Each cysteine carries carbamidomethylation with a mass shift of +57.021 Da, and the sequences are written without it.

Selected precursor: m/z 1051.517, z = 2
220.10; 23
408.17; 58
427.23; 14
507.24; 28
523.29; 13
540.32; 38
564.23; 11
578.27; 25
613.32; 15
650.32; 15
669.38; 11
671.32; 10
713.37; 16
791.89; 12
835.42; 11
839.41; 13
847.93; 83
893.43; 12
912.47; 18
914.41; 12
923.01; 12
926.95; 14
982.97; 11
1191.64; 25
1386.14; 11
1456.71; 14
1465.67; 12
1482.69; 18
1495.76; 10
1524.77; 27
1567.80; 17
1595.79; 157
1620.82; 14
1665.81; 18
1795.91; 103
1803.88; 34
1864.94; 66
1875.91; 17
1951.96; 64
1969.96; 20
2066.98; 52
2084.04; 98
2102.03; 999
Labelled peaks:
408.17: y4
507.24: y5 +V
578.27: y6 +A
1803.88: y18
427.23: b4
540.32: b5 +I
912.47: b9
1524.77: b15
1595.79: b16 +A
847.93: b17(2+) +V
1795.91: b18 +T
1969.96: b20 +SS
893.43: y18-H2O(2+)
523.29: b5-NH3
839.41: b17-NH3(2+)
1864.94: b19-H2O
1951.96: b20-H2O
1567.80: a16
2102.03: p
Top hit: LNAQIGVDTHAAM[+31.9898]VAAVTSSN (doubtful, 35%); or other (leaning, 65%)
Neutral mass: 2101.019 Da

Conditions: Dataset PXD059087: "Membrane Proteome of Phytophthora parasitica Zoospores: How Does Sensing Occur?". The sample was obtained from Phytophthora nicotianae. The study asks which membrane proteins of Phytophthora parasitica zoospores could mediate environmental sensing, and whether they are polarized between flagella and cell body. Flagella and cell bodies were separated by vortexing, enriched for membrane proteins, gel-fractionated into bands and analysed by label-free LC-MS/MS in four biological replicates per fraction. The sample: material: zoospore flagella membrane fraction; time: zoospore stage; medium: V8 liquid medium, then 2% water agar for 7 days, zoospores released in water; extract: membrane-enriched (Mem-PER), SDS-PAGE gel band in-gel tryptic digest. The protease here was trypsin. Spectrometer: timsTOF Pro.